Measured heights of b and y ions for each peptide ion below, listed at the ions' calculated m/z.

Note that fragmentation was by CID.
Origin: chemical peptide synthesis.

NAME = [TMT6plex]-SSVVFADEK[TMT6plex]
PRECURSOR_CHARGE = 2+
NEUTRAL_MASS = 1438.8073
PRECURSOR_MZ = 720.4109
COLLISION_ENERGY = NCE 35
m/z,INTENSITY,ion
317.20,9,b1
376.28,28,y1
404.23,20,b2
503.30,42,b3
505.32,100,y2
602.37,51,b4
620.35,18,y3
691.38,25,y4
749.44,24,b5
820.48,17,b6
838.45,54,y5
935.50,95,b7
937.52,40,y6
1036.59,11,y7
1064.55,14,b8
1123.62,13,y8

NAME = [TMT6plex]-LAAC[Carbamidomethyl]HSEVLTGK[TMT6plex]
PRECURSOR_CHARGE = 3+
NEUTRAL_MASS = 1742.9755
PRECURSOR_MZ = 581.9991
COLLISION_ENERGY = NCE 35
m/z,INTENSITY,ion
376.28,5,y1
391.71,7,b5 2+
433.30,38,y2
435.23,17,b6 2+
485.33,4,b3
499.75,59,b7 2+
534.34,52,y3
549.28,100,b8 2+
550.32,36,y8 2+
605.83,47,b9 2+
630.33,2,y9 2+
645.36,5,b4
647.43,74,y4
656.35,24,b10 2+
684.86,4,b11 2+
746.50,13,y5
782.42,4,b5
875.54,5,y6
962.57,3,y7

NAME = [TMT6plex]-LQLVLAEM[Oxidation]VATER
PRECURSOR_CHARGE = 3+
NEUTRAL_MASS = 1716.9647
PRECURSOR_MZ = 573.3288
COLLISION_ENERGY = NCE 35
m/z,INTENSITY,ion
175.12,11,y1
288.16,4,y5 2+
304.16,16,y2
343.25,29,b1
361.68,4,y6 2+
405.21,100,y3
426.20,7,y7 2+
461.72,16,y8 2+
471.31,5,b2
476.25,58,y4
518.26,18,y9 2+
584.40,15,b3
624.34,9,y11 2+
683.47,56,b4
688.37,5,y12 2+
722.35,16,y6
796.55,44,b5
851.39,22,y7
867.59,24,b6
922.43,18,y8
996.63,5,b7
1035.51,9,y9
1143.66,4,b8

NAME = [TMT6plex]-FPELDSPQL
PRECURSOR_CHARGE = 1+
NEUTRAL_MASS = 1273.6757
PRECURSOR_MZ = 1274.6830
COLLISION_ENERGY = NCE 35
m/z,INTENSITY,ion
377.24,5,b1
444.25,1,y4
603.33,12,b3
716.42,10,b4
831.45,100,b5
898.45,28,y8
918.48,45,b6
1015.53,2,b7
1143.59,18,b8

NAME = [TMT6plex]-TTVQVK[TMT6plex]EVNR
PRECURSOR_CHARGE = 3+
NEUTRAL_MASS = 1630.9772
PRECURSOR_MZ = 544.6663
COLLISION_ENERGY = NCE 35
m/z,INTENSITY,ion
175.12,12,y1
289.16,3,y2
331.22,6,b1
388.23,25,y3
432.27,8,b2
437.77,6,y5 2+
487.30,12,y6 2+
517.27,6,y4
531.33,16,b3
551.33,1,y7 2+
558.36,27,b6 2+
600.87,9,y8 2+
622.88,99,b7 2+
651.39,22,y9 2+
659.39,12,b4
672.42,24,b8 2+
729.44,100,b9 2+
758.46,4,b5
874.53,6,y5
973.60,1,y6
1301.77,1,y9

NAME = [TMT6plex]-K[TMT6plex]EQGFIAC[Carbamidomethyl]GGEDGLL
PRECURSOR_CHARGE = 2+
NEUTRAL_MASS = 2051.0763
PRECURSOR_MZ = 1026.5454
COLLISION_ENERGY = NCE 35
m/z,INTENSITY,ion
587.43,8,b1
616.87,4,b7 2+
660.32,2,y7
696.89,6,b8 2+
716.47,14,b2
725.40,4,b9 2+
753.91,5,b10 2+
818.43,21,b11 2+
820.35,3,y8
844.53,20,b3
875.95,100,b12 2+
891.39,2,y9
901.55,3,b4
904.46,45,b13 2+
961.00,46,b14 2+
1004.47,2,y10
1048.62,9,b5
1161.70,15,b6
1208.56,5,y12
1232.74,12,b7
1336.62,1,y13
1392.77,3,b8
1449.79,2,b9
1465.66,1,y14
1506.81,1,b10

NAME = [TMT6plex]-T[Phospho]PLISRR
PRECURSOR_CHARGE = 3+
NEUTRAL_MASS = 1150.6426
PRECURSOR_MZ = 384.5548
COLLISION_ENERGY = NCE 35
m/z,INTENSITY,ion
175.12,3,y1
209.63,3,y3 2+
266.17,9,y4 2+
331.22,1,y2
371.24,100,y6 2+
411.18,22,b1
418.25,4,y3
489.27,3,b6 2+
508.24,1,b2
531.34,2,y4
621.32,5,b3

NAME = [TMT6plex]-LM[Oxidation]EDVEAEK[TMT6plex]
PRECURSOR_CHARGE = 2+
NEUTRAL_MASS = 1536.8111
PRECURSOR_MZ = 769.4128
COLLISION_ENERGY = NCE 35
m/z,INTENSITY,ion
343.25,21,b1
376.28,52,y1
490.29,8,b2
505.32,16,y2
576.36,65,y3
598.29,1,y8 2+
619.33,16,b3
705.40,32,y4
734.36,62,b4
804.47,100,y5
833.43,15,b5
919.49,29,y6
962.47,41,b6
1033.51,10,b7
1048.54,11,y7
1162.55,37,b8
1195.57,16,y8

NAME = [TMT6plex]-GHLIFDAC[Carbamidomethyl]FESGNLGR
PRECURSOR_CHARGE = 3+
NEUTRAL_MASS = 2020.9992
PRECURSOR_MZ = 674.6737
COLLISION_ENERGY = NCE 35
m/z,INTENSITY,ion
230.14,9,y4 2+
232.14,9,y2
269.17,4,b3 2+
287.19,3,b1
325.71,21,b4 2+
345.22,10,y3
399.25,12,b5 2+
424.25,16,b2
440.22,3,y8 2+
456.76,100,b6 2+
459.27,10,y4
492.28,43,b7 2+
516.29,43,y5
520.23,16,y9 2+
537.33,29,b3
555.75,5,y10 2+
572.29,86,b8 2+
603.32,71,y6
613.27,9,y11 2+
645.83,65,b9 2+
650.42,49,b4
686.80,12,y12 2+
710.35,96,b10 2+
732.36,73,y7
743.34,4,y13 2+
753.87,53,b11 2+
782.38,9,b12 2+
797.49,12,b5
799.89,4,y14 2+
839.40,35,b13 2+
868.41,1,y15 2+
879.43,68,y8
895.94,58,b14 2+
912.51,12,b6
924.45,19,b15 2+
983.55,21,b7
1039.46,29,y9
1110.50,12,y10
1143.58,9,b8
1225.53,8,y11
1372.59,8,y12

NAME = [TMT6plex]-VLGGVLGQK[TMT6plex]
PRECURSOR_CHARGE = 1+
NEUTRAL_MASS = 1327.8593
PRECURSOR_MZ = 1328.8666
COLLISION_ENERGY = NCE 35
m/z,INTENSITY,ion
376.28,6,y1
442.32,8,b2
499.34,9,b3
504.33,8,y2
556.37,25,b4
561.36,42,y3
655.43,42,b5
674.44,38,y4
768.52,44,b6
773.51,9,y5
825.54,20,b7
830.53,21,y6
887.55,61,y7
953.60,55,b8
1000.64,100,y8